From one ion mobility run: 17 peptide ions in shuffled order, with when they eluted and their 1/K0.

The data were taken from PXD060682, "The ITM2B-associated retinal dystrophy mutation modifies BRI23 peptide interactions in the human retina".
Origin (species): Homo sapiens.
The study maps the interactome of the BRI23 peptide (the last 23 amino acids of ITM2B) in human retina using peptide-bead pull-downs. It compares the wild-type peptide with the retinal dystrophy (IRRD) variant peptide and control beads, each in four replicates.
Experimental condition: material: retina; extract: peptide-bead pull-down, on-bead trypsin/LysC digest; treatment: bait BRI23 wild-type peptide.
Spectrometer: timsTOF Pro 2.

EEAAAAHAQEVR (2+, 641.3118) RT 6.3 min; 1/K0 = 0.949
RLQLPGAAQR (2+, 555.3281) RT 15.2 min; 1/K0 = 0.886
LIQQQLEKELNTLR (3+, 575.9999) RT 34.1 min; 1/K0 = 0.863
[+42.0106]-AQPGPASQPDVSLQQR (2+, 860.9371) RT 21.1 min; 1/K0 = 1.077
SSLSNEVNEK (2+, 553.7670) RT 8.9 min; 1/K0 = 0.872
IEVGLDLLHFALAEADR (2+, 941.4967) RT 38.4 min; 1/K0 = 1.236
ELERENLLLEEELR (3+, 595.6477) RT 31.6 min; 1/K0 = 0.866
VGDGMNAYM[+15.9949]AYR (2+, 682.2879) RT 23.8 min; 1/K0 = 0.976
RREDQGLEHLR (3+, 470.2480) RT 8.0 min; 1/K0 = 0.789
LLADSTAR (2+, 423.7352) RT 8.8 min; 1/K0 = 0.776
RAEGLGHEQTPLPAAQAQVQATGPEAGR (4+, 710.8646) RT 18.5 min; 1/K0 = 1.028
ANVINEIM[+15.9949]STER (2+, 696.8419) RT 33.8 min; 1/K0 = 0.983
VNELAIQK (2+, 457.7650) RT 13.4 min; 1/K0 = 0.793
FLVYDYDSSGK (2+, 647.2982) RT 25.9 min; 1/K0 = 0.953
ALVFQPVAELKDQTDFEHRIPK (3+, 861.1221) RT 33.2 min; 1/K0 = 1.070
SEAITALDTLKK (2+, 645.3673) RT 22.8 min; 1/K0 = 1.001
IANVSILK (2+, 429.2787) RT 21.5 min; 1/K0 = 0.769